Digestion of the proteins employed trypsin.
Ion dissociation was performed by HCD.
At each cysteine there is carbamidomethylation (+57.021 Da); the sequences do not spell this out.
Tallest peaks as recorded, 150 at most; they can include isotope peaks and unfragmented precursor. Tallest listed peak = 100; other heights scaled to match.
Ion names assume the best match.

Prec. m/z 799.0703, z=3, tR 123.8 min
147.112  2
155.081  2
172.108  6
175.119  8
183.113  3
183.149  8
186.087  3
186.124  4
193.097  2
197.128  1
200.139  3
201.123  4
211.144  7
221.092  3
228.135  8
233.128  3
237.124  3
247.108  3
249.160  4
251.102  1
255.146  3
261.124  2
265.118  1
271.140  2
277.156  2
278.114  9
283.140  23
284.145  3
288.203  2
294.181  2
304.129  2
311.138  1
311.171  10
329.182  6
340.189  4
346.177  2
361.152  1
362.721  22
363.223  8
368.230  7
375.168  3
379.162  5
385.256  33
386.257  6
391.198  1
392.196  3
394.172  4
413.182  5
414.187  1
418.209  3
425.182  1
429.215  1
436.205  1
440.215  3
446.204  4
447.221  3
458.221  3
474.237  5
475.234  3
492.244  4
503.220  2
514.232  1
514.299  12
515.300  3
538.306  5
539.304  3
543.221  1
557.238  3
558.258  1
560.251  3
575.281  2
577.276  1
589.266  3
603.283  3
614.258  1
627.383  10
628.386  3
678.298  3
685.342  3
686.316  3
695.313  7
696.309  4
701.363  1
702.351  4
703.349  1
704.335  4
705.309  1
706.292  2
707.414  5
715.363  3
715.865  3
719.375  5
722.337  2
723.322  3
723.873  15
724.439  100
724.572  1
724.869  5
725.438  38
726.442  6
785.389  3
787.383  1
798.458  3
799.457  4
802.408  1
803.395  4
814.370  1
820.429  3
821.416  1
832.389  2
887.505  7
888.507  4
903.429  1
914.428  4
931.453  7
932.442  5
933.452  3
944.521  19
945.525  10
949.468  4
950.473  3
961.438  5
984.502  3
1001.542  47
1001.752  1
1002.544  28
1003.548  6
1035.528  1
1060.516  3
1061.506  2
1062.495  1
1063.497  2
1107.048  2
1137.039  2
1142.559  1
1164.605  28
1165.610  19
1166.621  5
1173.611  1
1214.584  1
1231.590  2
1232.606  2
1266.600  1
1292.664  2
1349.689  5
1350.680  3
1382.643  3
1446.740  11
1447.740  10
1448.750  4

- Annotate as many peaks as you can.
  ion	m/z
internal PG	155.081
y1	175.119
internal VT-H2O	183.113
internal PL-CO	183.149
internal GQ	186.087
internal YG-CO	193.097
a3	200.139
internal VT	201.123
internal PL	211.144
internal YG	221.092
b3	228.135
internal YP-CO	233.128
internal TY-CO	237.124
internal TY-H2O	247.108
internal YP	261.124
internal TY	265.118
internal YN	278.114
internal PGQ	283.140
internal PGQ isotope	284.145
y2	288.203
b4-H2O	311.171
b4	329.182
internal PLE	340.189
internal TYN-H2O	361.152
y6^2	362.721
y6^2 isotope	363.223
y3-NH3	368.230
internal GGYP	375.168
internal TYN	379.162
y3	385.256
y3 isotope	386.257
internal YNL	391.198
internal PGQY	446.204
b5-H2O	474.237
b5	492.244
y4	514.299
y4 isotope	515.300
internal PGQYGG	560.251
b6-NH3	589.266
y5	627.383
y5 isotope	628.386
b7-H2O	701.363
b7-NH3	702.351
b7-NH3 isotope	703.349
y6-NH3	707.414
y13-NH3^2	715.363
y13-NH3^2 isotope	715.865
b7	719.375
y13^2	723.873
y6	724.439
y6 isotope	725.438
y6 2nd isotope	726.442
b8-H2O	802.408
b8-NH3	803.395
b8	820.429
y7	887.505
y7 isotope	888.507
b9-H2O	931.453
b9-NH3	932.442
b9-NH3 isotope	933.452
y8	944.521
y8 isotope	945.525
b9	949.468
b9 isotope	950.473
y9	1001.542
y9 isotope	1002.544
y9 2nd isotope	1003.548
y10	1164.605
y10 isotope	1165.610
y10 2nd isotope	1166.621
b12	1231.590
y11	1292.664
y12	1349.689
y13	1446.740
y13 isotope	1447.740
y13 2nd isotope	1448.750

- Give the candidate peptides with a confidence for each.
  GAVTYNLTEPGQYGGYPLEPLR (99%)

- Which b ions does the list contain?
  b3, b4, b5, b7, b8, b9 and b12.

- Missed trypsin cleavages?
  Missed sites: 0.

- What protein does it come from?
  UDP-3-O-acylglucosamine N-acyltransferase (lpxD, Q6MPA8, Bdellovibrio bacteriovorus), residues 303 to 324.